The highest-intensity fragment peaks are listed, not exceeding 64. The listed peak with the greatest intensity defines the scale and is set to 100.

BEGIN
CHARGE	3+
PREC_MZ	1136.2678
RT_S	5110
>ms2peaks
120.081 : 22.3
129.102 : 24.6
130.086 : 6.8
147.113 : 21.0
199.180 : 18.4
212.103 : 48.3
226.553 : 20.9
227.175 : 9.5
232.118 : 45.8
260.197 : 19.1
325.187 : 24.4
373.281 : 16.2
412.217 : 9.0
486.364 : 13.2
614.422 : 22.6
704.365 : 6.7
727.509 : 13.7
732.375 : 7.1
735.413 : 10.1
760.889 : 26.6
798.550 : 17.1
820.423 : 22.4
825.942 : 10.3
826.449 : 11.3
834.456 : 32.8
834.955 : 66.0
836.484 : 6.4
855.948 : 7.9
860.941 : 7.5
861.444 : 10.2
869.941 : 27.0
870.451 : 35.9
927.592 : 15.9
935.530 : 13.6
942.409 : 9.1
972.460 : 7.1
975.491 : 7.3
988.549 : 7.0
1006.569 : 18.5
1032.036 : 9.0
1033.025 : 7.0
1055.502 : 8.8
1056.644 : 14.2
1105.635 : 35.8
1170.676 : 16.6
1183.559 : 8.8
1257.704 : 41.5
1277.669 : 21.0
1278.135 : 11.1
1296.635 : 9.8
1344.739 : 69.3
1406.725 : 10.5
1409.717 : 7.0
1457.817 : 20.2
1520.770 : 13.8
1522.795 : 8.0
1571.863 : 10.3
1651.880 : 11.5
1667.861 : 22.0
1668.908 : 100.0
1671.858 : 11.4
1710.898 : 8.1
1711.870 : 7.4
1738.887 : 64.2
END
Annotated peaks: 147.113 y_1; 260.197 y_2; 373.281 y_3; 486.364 y_4; 614.422 y_5; 727.509 y_6; 798.550 y_7; 927.592 y_8; 1170.676 y_10; 1257.704 y_11; 1344.739 y_12; 1457.817 y_13; 1571.863 y_14; 1668.908 y_15; 834.955 y_15++; 227.175 b_2; 735.413 b_7; 935.530 b_9; 1006.569 b_10; 1105.635 b_11; 1406.725 b_14; 732.375 b_15++; 1520.770 b_16; 760.889 b_16++; 1738.887 b_18; 869.941 b_18++; 975.491 b_20++; 1032.036 b_21++; 129.102 y_1-H2O; 130.086 y_1-NH3; 1651.880 y_15-NH3; 826.449 y_15-NH3++; 988.549 b_10-H2O; 860.941 b_18-H2O++; 199.180 a_2; 212.103 int PN; 325.187 int PNL; 412.217 int PNLS; 120.081 imm(F); 861.444 b_18-H2O++ 13C; 870.451 b_18++ 13C
Best match: ILKDAGHVTAVGDEGGFAPNLSSNEEAIQLLIK
Probability: 99%
Modified residues: none
Monoisotopic mass: 3405.7780 Da
Intensity explained: 75%
Bond coverage: 22 of 32
Protein match: Enolase (eno, H9UEN1)
Residues: 193-225
Taxon: Fervidobacterium pennivorans

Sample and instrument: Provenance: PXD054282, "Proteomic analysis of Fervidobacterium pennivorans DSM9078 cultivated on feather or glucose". The sample comes from Fervidobacterium pennivorans DSM 9078. Experimental condition: strain: DSM 9078; genome: CP003260. Enzyme: trypsin. MS/MS acquired on Orbitrap Exploris 480.